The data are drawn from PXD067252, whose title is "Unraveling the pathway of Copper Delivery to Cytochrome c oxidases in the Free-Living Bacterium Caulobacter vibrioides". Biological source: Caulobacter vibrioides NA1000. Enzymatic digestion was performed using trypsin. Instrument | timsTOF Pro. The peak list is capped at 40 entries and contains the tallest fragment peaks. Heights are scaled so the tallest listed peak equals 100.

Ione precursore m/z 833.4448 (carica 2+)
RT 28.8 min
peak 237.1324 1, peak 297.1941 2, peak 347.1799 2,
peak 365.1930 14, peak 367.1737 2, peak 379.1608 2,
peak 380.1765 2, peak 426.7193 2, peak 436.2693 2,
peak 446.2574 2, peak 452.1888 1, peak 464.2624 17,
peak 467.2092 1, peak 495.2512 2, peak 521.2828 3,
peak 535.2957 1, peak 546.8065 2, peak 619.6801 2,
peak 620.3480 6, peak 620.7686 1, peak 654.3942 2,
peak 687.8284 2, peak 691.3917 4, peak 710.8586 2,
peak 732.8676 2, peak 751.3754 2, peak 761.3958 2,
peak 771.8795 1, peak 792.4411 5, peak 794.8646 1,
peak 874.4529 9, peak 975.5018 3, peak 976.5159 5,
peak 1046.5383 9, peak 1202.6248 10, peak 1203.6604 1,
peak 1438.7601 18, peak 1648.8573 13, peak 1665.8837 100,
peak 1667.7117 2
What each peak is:
y8	874.45
y9 +T	975.50
y10 +A	1046.54
y12 +GV	1202.62
y14 +HV	1438.76
b3 +LNH	365.19
b4 +V	464.26
b5 +G	521.28
b6 +V	620.35
b7 +A	691.39
b8 +T	792.44
b10 +PS	976.52
b14++	710.86
b3-H2O	347.18
b4-H2O	446.26
a4	436.27
p	1665.88
Candidates, best first:
1) LNHVGVATPSIDESVK [0.99]
Formula: C72H120N20O25
Monoisotopic mass: 1664.8733 Da
Mass error: +1.0 ppm
Explained intensity: 80%
Backbone bonds with an ion: 9 of 15
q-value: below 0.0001
Protein's organism: Caulobacter vibrioides
Observed mass: 1664.875 Da